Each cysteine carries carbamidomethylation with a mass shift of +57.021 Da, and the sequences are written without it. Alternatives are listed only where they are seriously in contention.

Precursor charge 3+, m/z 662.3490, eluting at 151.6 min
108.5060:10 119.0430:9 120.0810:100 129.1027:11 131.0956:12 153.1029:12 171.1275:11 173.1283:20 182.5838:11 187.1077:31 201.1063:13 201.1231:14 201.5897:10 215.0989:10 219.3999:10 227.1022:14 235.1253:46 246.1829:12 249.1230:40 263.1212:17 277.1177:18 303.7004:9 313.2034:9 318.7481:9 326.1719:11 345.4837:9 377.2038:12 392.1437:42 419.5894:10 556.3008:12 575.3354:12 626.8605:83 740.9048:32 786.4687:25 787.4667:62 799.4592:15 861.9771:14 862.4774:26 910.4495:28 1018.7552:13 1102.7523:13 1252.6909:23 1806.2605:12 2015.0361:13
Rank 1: FEDIPMPEVKPDEVLVK [0.90]
PTMs: none
Molecular formula: C91H145N19O28S
Calculated monoisotopic mass: 1984.0227 Da
Error: +1.2 ppm
Backbone bonds with an ion: 6 of 16
From protein: Enoyl reductase (ER) domain-containing protein (LOC112285054, A0A2K1KCY1)
Residues: 125-141
Observed mass: 1984.025 Da
Explained peaks:
m/z 120.08: Imm-F
m/z 129.10: y1-H2O
m/z 246.18: y2
m/z 249.12: a2
m/z 277.12: b2
m/z 326.17: DIP internal
m/z 392.14: b3
m/z 626.86: y11²⁺
m/z 740.90: y13²⁺
m/z 799.46: y7

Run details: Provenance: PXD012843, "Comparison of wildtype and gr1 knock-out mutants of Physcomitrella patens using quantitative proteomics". Sampled organism(s): Physcomitrium patens. The study asks how loss of the plastid/mitochondrial glutathione reductase GR1 affects the moss proteome and redox balance. Wild-type background (redox sensor line) and gr1 knockout protonema were metabolically labelled with 15N and mixed, under low light or after 1 h of high light, with one label swap per light condition. Sample details: material: protonema; treatment: low light; mixed genotypes: wild type background (plastid roGFP2 sensor line) and gr1 knockout. Digestion was done with trypsin. Fragment spectra were generated by HCD and measured on Q Exactive.